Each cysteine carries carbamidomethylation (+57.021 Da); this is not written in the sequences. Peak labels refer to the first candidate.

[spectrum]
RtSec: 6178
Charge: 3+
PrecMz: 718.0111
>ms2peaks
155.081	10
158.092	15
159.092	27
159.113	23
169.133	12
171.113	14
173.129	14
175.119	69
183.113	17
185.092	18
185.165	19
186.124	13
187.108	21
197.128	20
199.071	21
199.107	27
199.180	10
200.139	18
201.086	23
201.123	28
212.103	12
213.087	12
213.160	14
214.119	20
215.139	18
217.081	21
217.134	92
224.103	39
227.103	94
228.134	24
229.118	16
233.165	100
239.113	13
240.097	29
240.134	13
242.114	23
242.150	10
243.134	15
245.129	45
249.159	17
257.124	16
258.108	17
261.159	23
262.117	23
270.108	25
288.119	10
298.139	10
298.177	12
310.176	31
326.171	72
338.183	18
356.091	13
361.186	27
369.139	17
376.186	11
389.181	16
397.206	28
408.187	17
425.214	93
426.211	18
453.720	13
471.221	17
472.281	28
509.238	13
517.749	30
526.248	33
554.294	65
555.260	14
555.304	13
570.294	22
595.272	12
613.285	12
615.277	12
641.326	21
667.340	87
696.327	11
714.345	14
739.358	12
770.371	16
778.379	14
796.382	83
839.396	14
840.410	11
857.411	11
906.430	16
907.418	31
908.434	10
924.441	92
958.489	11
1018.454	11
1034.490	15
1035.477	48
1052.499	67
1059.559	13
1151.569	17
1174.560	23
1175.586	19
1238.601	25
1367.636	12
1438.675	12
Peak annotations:
ion	m/z
y(1)	175.119
y(2)	338.183
y(3)	425.214
y(5)	667.340
y(6)	796.382
y(7)	924.441
y(8)	1052.499
y(9)	1151.569
y(10)	1238.601
y(11)	1367.636
y(12)	1438.675
b(3)	242.114
b(4)	389.181
b(6)	615.277
b(7)	714.345
y(1)-NH3	158.092
y(3)-NH3	408.187
y(6)-H2O	778.379
y(7)-H2O	906.430
y(7)-NH3	907.418
y(7)-H2O++	453.720
y(8)-H2O	1034.490
y(8)-NH3	1035.477
y(8)-H2O++	517.749
b(3)-H2O	224.103
b(7)-H2O	696.327
a(3)	214.119
a(4)	361.186
internal AES-H2O	270.108
internal AES	288.119
internal PEV	326.171
internal PEVA	397.206
internal PFPE	471.221
internal PEVAE	526.248
internal PFPEV	570.294
internal PEVAES	613.285
internal PFPEVA	641.326
Possible identities: {"GSPFPEVAESVQQELESYR": "firm, 99%"}
PTMs: none
Molecular formula: C94H142N24O34
Bond coverage: 14 of 18
Source protein: Sec1 family domain-containing protein 1 (SCFD1, Q8WVM8)
Taxon: Homo sapiens
Observed mass: 2151.011 Da
Order taken from the database: G1-P3, P5-E6, L15-E16

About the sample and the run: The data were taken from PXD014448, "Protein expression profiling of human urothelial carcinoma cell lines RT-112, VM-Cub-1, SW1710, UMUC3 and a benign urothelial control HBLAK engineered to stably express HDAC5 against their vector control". Source organism: Homo sapiens. Conditions of this sample: strain: UM-UC-3; material: cultured cells; genotype: HDAC5 overexpression (lentiviral); health: urothelial carcinoma; medium: DMEM GlutaMAX with 10% fetal calf serum. The peptides result from digestion with trypsin. For these measurements the instrument was Q Exactive and fragmentation was done by HCD.